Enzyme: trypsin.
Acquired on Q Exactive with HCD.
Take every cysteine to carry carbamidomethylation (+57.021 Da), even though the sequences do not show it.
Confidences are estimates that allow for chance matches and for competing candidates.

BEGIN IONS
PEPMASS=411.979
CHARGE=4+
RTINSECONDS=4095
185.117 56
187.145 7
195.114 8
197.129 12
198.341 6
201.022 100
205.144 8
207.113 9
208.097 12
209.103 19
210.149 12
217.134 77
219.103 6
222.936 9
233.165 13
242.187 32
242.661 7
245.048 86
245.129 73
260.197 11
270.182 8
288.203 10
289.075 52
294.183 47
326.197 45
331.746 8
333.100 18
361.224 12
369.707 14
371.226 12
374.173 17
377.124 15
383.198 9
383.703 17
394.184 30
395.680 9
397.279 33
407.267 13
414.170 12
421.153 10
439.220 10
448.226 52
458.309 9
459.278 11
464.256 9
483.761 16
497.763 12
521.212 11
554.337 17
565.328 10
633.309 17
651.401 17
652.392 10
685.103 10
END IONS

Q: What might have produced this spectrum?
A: HANAKPFEVPFLKF
Certainty: secure, 99%
Other contenders: -

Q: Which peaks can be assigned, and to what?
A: 207.113 b6^3+, 209.103 b2, 294.183 y2, 326.197 y5^2+, 374.173 PFE internal, 383.703 b7^2+, 394.184 b4, 407.267 y3, 439.220 b8-H2O^2+, 448.226 b8^2+, 497.763 b9^2+, 554.337 y4

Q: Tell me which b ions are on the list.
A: b2, b4, b6, b7, b8 and b9.

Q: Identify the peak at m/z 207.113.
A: m/z 207.113 represents b6^3+, namely the first 6 residues (HANAKP), charge 3+.